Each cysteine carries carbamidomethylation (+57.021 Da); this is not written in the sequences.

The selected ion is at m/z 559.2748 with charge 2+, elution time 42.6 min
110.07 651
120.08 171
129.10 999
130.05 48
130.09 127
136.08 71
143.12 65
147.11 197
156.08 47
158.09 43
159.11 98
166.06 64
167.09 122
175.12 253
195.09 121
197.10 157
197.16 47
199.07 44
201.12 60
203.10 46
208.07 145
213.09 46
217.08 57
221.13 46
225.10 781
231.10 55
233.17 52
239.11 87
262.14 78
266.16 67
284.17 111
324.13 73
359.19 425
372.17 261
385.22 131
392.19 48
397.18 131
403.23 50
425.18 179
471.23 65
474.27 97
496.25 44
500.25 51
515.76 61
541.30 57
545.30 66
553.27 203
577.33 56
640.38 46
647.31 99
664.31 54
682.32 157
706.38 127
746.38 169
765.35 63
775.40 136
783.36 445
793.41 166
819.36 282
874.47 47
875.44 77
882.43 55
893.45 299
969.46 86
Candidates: {"SHFVFDTHK": "confident, 99%"}
Chemical formula: C52H72N14O14; Monoisotopic mass: 1116.5352 Da; Mass error: -0.2 ppm; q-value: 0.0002; Precursor neutral mass: 1116.535 Da
Peak annotations:
- y1-H2O, 129.10
- b2, 225.10
- Imm-H, 110.07
- y7, 893.45
- b3, 372.17
- y1, 147.11
- Imm-F, 120.08
- y6, 746.38
- a2, 197.10
- y3, 385.22
- y1-NH3, 130.09
- y2, 284.17
- y5, 647.31
- y7-H2O, 875.44
- y2-H2O, 266.16
- b4, 471.23
- y8(2+), 515.76
- y4, 500.25
Probable second peptide in the scan: KLFTSESVTEGHPDK [z=3] - y2 262.14, y3 359.19, y4 496.25, y5 553.27, b5 577.33, y6 682.32, b6 706.38, y7 783.36, b7 793.41, y8 882.43, y9 969.46

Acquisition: The protease used was trypsin. The fragmentation method was HCD, and the measurements were made on Orbitrap Exploris 480.